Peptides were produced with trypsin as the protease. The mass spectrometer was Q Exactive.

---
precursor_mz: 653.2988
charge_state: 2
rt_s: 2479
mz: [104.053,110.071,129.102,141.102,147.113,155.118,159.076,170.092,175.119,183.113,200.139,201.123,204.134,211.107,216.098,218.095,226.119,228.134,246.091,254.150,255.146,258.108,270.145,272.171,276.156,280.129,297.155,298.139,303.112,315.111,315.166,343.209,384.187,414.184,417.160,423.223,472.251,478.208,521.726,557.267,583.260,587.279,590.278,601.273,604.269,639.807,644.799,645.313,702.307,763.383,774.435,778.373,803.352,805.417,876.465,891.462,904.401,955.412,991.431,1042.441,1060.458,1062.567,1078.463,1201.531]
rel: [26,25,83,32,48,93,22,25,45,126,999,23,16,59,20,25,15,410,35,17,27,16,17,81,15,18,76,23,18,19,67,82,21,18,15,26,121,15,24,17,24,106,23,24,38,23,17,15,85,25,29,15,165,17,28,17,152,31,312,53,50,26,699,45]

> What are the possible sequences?
NLSSTTDDEAPR
Estimated confidence: confident, 99%

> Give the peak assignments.
175.12: y1; 183.11: internal-LS-H2O; 200.14: a2; 201.12: internal-LS; 211.11: b2-NH3; 228.13: b2; 255.15: y2-NH3; 272.17: y2; 297.16: b3-H2O; 298.14: b3-NH3; 315.17: b3; 343.21: y3; 384.19: b4-H2O; 472.25: y4; 587.28: y5; 702.31: y6; 803.35: y7; 904.40: y8; 991.43: y9; 1060.46: y10-H2O; 1078.46: y10